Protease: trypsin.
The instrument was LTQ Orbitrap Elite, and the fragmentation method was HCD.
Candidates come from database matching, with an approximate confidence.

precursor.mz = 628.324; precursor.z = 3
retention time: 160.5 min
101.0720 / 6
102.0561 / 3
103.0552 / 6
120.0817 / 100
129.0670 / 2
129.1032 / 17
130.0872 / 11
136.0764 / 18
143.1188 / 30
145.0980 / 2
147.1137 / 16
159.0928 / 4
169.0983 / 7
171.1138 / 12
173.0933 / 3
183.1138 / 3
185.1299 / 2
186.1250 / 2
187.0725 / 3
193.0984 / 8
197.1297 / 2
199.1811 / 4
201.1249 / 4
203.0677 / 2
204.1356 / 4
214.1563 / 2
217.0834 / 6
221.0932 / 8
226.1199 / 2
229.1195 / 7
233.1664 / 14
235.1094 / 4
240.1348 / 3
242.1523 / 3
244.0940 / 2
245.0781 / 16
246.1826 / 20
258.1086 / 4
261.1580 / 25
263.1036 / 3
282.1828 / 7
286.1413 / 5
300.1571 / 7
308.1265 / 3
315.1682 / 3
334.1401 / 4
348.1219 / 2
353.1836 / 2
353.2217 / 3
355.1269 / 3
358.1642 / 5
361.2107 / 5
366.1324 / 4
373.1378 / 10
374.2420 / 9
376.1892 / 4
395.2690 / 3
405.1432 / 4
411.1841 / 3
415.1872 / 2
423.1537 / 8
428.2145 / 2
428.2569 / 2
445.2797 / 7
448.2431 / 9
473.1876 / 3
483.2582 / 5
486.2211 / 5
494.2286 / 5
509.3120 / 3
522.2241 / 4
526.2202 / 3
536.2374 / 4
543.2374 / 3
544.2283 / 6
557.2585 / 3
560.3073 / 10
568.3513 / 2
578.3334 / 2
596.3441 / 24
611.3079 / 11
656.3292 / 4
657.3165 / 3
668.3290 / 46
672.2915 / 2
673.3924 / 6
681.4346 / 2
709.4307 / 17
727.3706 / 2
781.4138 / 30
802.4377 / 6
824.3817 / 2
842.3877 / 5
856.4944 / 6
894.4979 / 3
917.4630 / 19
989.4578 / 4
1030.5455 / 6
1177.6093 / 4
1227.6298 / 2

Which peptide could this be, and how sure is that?
* GIDEQLADFIIGYSDVK (very strong, 99%)

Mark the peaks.
ion	m/z
imm(F)	120.08
y(6)+	668.33
a(2)+	143.12
y(7)+	781.41
y(2)+	246.18
imm(Y)	136.08
y(1)-H2O+	129.10
y(1)+	147.11
int(DE)	245.08
b(2)+	171.11
y(1)-NH3+	130.09
y(5)+	611.31
int(DEQ)	373.14
y(4)+	448.24
int(GY-CO)	193.10
int(GYSD)	423.15
int(GY)	221.09
int(LAD)	300.16
int(ID)	229.12
imm(Q)	101.07
int(DE-CO)	217.08
b(3)+	286.14
b(8)+	842.39
y(3)+	361.21
int(IDEQ)	486.22
int(IDE)	358.16
int(DF-CO)	235.11
b(9)+	989.46
int(DFI)	376.19
int(YSD)	366.13
int(EQ)	258.11
int(ID-CO)	201.12
b(6)+	656.33
int(ADF)	334.14
int(AD)	187.07
imm(E)	102.06
int(DEQ-H2O)	355.13
int(GYS)	308.13
y(8)+	894.50
int(QL)	242.15
int(DF)	263.10
b(5)-NH3+	526.22
b(4)+	415.19
int(YSD-H2O)	348.12
b(7)+	727.37
y(11)+	1227.63
int(QLAD)	428.21
int(LA)	185.13
int(SD)	203.07
b(8)-H2O+	824.38
int(QL-CO)	214.16

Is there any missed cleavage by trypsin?
No, none.

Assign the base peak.
For m/z 120.0817, the assignment is imm(F): the immonium ion of phenylalanine.